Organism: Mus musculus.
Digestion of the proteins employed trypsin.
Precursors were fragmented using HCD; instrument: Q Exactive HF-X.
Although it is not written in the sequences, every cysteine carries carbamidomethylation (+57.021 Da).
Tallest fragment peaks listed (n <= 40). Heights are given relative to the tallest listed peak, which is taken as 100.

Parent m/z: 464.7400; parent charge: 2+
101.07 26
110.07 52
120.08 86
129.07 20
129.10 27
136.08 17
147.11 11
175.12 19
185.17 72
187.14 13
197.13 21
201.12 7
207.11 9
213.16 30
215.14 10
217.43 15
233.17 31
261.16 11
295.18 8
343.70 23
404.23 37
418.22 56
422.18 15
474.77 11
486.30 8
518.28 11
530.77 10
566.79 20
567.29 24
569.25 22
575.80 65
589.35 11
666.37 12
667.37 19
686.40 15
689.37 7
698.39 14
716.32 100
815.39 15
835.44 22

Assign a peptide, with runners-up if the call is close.
IVFFSCR 99%

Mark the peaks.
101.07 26 ?
110.07 52 ?
120.08 86 imm. F
129.07 20 ?
129.10 27 ?
136.08 17 ?
147.11 11 ?
175.12 19 y(1)
185.17 72 a(2)
187.14 13 ?
197.13 21 ?
201.12 7 ?
207.11 9 ?
213.16 30 b(2)
215.14 10 ?
217.43 15 ?
233.17 31 ?
261.16 11 ?
295.18 8 ?
343.70 23 ?
404.23 37 ?
418.22 56 ?
422.18 15 y(3)
474.77 11 ?
486.30 8 ?
518.28 11 ?
530.77 10 ?
566.79 20 ?
567.29 24 ?
569.25 22 y(4)
575.80 65 ?
589.35 11 ?
666.37 12 ?
667.37 19 ?
686.40 15 ?
689.37 7 ?
698.39 14 ?
716.32 100 y(5)
815.39 15 y(6)
835.44 22 ?